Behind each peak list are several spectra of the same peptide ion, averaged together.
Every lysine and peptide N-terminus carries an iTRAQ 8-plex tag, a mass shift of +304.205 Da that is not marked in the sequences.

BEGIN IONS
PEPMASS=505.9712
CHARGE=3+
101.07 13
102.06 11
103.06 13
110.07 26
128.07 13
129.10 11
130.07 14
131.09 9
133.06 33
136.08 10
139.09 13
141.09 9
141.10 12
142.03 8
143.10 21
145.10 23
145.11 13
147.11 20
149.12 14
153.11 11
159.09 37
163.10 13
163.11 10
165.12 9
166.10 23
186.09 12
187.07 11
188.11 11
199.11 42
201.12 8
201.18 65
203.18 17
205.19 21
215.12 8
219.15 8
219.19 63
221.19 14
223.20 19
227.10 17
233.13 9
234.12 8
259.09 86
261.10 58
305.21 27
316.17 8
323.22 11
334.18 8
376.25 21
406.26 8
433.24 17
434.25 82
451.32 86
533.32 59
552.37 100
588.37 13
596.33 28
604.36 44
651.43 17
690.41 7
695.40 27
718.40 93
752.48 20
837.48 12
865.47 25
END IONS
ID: EVANFVTK (99%)
PTMs: only the fixed ones
Chemical formula: C55[13C]14H114N16[15N]2O19
Bond coverage: 7 of 7
Order not fixed by the main ion series: none
Ions assigned: 102.06 -> imm E, 305.21 -> cleaved tag, 406.26 -> a1, 434.25 -> b1, 451.32 -> y1, 533.32 -> b2, 552.37 -> y2, 604.36 -> b3, 651.43 -> y3, 690.41 -> a4, 718.40 -> b4, 837.48 -> a5, 865.47 -> b5

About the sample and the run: Material from Escherichia coli was analysed. MS2 fragmentation method: HCD.